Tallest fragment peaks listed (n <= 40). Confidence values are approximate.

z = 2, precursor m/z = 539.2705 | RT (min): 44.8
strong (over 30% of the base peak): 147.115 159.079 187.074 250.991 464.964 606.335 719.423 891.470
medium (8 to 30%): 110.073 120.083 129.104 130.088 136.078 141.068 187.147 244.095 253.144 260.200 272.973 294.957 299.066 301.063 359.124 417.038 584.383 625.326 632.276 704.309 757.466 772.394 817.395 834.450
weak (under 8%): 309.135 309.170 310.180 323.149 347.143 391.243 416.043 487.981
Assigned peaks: y1-H2O at 129.104, y1-NH3 at 130.088, y1 at 147.115, a2 at 159.079, b2 at 187.074, b3 at 244.095, y2 at 260.200, internal SQM at 347.143, b4 at 359.124, y3 at 391.243, y5 at 606.335, y6 at 719.423, y7 at 834.450, y8 at 891.470
Top candidate: DAGDLSQMIK
Confidence: 99%
Other possibilities: none in contention
Formula: C44H76N12O17S
Calculated mass: 1076.5172 Da
Mass error: +8.6 ppm
Share of listed intensity explained: 56%
Bonds covered: 7 of 9
Protein match: Serine/threonine-protein kinase Nek6 (NEK6, Q9HC98)
Organism: Homo sapiens
Measured neutral mass: 1076.526 Da
Order not shown by the fragments: D1-A2, S6-Q7

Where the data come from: Sampled organism(s): Homo sapiens. Method used for fragmentation: HCD.